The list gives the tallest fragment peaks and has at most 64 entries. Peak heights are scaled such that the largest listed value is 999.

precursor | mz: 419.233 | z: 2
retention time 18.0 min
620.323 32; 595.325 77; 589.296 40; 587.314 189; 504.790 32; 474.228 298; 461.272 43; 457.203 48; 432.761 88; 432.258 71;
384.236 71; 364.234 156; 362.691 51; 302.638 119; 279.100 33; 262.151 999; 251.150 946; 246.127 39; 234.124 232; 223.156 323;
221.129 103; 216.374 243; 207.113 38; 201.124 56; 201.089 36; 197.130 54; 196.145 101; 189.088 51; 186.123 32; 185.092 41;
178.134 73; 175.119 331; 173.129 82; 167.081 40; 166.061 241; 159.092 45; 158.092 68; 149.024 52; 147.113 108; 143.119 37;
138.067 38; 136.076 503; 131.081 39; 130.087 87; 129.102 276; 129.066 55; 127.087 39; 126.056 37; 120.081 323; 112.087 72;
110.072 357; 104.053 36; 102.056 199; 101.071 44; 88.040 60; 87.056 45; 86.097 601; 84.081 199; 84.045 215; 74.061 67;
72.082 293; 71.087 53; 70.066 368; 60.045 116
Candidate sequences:
* LHIPDSR (0.99)
Modifications: none
Molecular formula: C36H60N12O11
Matched intensity: 51%
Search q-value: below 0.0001
Protein's organism: Echinococcus multilocularis
Observed mass: 836.451 Da
Order taken from the database: P4-D5
Peak assignments: 60.045 is immonium S; 70.066 is immonium P; 86.097 is immonium L/I; 88.040 is immonium D; 110.072 is immonium H; 112.087 is immonium R-NH3; 158.092 is y1-NH3; 175.119 is y1; 223.156 is a2; 251.150 is b2; 262.151 is y2; 362.691 is y6²⁺; 364.234 is b3; 457.203 is y4-NH3; 474.228 is y4; 587.314 is y5

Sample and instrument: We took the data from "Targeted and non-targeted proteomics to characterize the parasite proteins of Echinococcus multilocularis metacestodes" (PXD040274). Sample from Echinococcus multilocularis. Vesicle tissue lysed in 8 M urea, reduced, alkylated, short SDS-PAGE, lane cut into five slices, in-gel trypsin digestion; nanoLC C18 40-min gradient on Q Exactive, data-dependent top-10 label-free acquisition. The protease here was trypsin. Fragmented using HCD.